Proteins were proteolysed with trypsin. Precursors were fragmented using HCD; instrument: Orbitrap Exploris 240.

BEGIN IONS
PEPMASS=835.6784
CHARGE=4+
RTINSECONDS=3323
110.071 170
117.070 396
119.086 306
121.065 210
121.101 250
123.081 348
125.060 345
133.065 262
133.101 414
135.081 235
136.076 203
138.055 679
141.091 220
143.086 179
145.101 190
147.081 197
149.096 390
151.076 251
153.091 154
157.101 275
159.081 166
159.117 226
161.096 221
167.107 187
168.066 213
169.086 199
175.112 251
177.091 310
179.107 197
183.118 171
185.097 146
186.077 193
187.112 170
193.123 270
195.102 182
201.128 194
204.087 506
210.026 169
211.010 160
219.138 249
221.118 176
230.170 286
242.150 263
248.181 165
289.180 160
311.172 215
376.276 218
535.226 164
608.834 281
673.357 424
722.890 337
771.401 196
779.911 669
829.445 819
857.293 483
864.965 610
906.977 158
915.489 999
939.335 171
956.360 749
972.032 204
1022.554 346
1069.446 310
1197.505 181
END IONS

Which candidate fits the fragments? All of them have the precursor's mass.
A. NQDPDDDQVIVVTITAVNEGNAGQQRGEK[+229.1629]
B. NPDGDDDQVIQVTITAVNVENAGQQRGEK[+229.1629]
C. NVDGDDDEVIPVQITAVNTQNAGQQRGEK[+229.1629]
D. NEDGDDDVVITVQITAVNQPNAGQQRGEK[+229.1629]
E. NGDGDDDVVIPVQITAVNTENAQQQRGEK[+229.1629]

Answer: B
In terms of matched b and y ions, the counts are 2 for A, 14 for B, 2 for C, 2 for D and 1 for E.

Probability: 0.99
What each peak is: 230.170 (cleaved tag), 376.276 (y1), 608.834 (y9^2), 673.357 (y10^2), 722.890 (y11^2), 771.401 (y12-NH3^2), 779.911 (y12^2), 829.445 (y13^2), 857.293 (b8), 864.965 (y14^2), 906.977 (y15-NH3^2), 915.489 (y15^2), 939.335 (b9-NH3), 956.360 (b9), 972.032 (y16^2), 1022.554 (y17^2), 1069.446 (b10), 1197.505 (b11)